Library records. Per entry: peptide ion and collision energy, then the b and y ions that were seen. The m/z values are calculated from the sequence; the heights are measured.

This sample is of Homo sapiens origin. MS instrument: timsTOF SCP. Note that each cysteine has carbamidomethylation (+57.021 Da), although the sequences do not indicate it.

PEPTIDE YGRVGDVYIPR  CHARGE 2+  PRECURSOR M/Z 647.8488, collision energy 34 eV
377.193,100 b3
385.256,75 y3
647.388,63 y5
648.310,84 b6
747.378,82 b7
819.436,87 y7
910.442,74 b8
918.504,74 y8

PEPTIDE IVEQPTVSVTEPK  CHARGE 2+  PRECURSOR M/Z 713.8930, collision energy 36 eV
213.160,46 b2
244.166,60 y2
342.202,54 b3
373.208,61 y3
470.261,76 b4
474.256,60 y4
567.314,54 b5
573.324,50 y5
660.356,74 y6
668.361,48 b6
759.425,75 y7
767.430,25 b7
860.472,66 y8
957.525,100 y9
1085.584,42 y10
1214.626,70 y11

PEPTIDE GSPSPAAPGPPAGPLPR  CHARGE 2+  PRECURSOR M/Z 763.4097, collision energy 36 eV
329.146,50 b4
426.198,84 b5
497.235,46 b6
539.330,48 y5
568.273,80 b7
722.347,47 b9
804.473,27 y8
819.400,43 b10
861.494,53 y9
958.547,100 y10
987.489,34 b12
1029.584,14 y11
1100.621,34 y12
1197.674,11 y13